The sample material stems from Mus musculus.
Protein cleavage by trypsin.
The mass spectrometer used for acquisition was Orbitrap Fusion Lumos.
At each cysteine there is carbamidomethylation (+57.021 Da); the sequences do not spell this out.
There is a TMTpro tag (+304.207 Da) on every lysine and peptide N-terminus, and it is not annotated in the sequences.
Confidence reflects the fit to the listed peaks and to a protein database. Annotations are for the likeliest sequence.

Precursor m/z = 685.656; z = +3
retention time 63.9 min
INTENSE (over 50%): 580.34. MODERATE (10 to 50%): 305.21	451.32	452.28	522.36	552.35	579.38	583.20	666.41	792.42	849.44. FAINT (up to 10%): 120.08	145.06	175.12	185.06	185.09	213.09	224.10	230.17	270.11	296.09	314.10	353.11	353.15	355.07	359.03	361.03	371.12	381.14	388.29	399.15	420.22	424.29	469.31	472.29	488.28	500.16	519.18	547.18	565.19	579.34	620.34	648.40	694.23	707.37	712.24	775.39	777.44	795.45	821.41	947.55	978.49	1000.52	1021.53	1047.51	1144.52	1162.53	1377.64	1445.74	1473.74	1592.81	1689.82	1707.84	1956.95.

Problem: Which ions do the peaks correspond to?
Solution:
- 451.32: y1
- 522.36: y2
- 579.38: y3
- 666.41: y4
- 795.45: y5
- 452.28: b1
- 580.34: b2
- 792.42: b4
- 849.44: b5
- 978.49: b6
- 648.40: y4-H2O
- 777.44: y5-H2O
- 1377.64: y11-H3PO4
- 775.39: b4-NH3
- 1047.51: b7-H3PO4
- 1162.53: b8-H3PO4
- 424.29: a1
- 552.35: a2
- 145.06: internal SG
- 185.09: internal PD-CO
- 213.09: internal PD
- 270.11: internal PDG
- 399.15: internal PDGE
- 120.08: imm F
- 305.21: whole tag

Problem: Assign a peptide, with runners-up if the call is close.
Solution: FQPDGES(ph)DESGAK
Certainty: 0.99

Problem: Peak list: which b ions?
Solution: b1, b2, b4, b5 and b6.